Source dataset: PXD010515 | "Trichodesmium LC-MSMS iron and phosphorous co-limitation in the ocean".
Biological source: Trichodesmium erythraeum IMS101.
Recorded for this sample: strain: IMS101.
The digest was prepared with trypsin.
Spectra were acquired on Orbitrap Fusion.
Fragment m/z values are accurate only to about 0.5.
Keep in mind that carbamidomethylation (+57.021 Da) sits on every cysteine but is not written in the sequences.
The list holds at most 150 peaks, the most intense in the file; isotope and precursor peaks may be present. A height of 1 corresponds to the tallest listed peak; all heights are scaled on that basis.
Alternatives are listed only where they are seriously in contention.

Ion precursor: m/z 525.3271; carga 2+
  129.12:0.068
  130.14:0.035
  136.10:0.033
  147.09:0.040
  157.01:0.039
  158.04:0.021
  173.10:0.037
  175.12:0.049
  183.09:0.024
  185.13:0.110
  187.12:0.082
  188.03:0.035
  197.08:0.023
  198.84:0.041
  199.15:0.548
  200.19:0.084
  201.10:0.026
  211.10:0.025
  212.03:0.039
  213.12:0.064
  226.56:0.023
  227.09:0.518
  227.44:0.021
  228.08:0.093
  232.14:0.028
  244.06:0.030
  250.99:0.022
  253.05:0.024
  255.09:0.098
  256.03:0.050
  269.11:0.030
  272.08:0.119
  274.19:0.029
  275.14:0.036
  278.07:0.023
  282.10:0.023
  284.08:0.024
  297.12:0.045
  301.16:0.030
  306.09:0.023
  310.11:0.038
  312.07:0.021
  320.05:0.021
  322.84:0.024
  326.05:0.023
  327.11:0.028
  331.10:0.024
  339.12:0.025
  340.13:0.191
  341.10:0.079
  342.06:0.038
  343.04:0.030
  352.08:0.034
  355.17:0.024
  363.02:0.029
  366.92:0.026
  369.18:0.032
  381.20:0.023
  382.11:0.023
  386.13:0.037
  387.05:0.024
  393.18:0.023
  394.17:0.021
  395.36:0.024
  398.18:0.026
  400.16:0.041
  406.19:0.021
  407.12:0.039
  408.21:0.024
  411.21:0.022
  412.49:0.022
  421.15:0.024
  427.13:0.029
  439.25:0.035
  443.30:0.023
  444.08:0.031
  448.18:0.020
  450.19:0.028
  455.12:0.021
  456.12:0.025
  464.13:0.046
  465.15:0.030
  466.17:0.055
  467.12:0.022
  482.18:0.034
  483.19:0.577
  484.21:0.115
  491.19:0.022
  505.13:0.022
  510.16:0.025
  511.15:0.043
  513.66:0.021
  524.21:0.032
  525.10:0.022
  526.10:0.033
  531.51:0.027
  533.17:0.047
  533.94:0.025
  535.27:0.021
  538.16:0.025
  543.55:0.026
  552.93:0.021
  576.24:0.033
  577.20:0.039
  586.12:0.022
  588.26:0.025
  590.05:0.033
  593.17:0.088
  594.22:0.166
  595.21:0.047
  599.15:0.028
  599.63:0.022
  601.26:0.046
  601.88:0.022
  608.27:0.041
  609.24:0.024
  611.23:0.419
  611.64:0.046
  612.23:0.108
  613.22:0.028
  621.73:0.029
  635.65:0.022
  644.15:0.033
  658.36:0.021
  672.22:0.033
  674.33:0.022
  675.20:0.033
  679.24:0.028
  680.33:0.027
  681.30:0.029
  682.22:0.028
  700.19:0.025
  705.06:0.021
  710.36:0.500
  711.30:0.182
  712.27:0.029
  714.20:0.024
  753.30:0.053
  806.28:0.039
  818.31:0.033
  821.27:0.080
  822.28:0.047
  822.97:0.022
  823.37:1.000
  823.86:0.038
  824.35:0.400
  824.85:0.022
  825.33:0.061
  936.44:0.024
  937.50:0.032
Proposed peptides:
- LILVQPNPR | 0.99
Modified residues: none
Elemental formula: C48H84N14O12
Precursor mass error: +0.3 ppm
Matched intensity: 49%
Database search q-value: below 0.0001
Taxon: Trichodesmium erythraeum
Residues the ladder does not order: none
Annotated peaks: 175.12 (y(1)), 199.15 (a(2)), 227.09 (b(2)), 255.09 (y(2)-NH3), 272.08 (y(2)), 340.13 (b(3)), 386.13 (y(3)), 439.25 (b(4)), 483.19 (y(4)), 484.21 (y(4) iso1), 594.22 (y(5)-NH3), 595.21 (y(5)-NH3 iso1), 611.23 (y(5)), 710.36 (y(6)), 711.30 (y(6) iso1), 823.37 (y(7)), 936.44 (y(8))